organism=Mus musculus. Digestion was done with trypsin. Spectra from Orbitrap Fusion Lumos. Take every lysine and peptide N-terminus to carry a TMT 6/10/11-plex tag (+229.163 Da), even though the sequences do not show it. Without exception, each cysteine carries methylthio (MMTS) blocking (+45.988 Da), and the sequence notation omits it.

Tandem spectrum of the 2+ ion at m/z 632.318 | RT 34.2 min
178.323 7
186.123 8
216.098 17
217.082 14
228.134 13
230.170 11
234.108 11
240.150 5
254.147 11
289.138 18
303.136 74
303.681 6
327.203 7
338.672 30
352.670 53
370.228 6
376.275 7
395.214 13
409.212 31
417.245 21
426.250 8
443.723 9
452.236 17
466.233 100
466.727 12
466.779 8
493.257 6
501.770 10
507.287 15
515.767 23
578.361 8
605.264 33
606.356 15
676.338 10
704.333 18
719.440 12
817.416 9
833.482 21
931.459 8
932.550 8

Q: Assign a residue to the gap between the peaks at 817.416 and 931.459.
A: A gap of 114.043 fits asparagine (N), residue mass 114.043.

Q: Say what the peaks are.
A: 234.11 = y2+ +QS; 605.26 = b3+ +S(+79.97)AH; 704.33 = b4+ +V; 352.67 = b4++; 817.42 = b5+ +L; 409.21 = b5++; 931.46 = b6+ +N; 466.23 = b6++; 515.77 = b7++ +V; 216.10 = y2-H2O+; 217.08 = y2-NH3+; 370.23 = b2-H3PO4+; 507.29 = b3-H3PO4+; 606.36 = b4-H3PO4+; 303.68 = b4-H3PO4++; 719.44 = b5-H3PO4+; 833.48 = b6-H3PO4+; 417.25 = b6-H3PO4++; 932.55 = b7-H3PO4+; 466.78 = b7-H3PO4++; 676.34 = a4+; 228.13 = LN internal; 327.20 = VLN internal; 230.17 = cleaved tag

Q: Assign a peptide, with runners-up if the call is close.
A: S(+79.97)AHVLNVQS
Assignment confidence: near certain

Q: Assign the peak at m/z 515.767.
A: Ion: b7++. m/z: 515.767. Corresponds to the first 7 residues (SAHVLNV), charge 2+.

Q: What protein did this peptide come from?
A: Isoform 2 of PDZ and LIM domain protein 7 (Pdlim7, Q3TJD7-2), residues 180 to 188.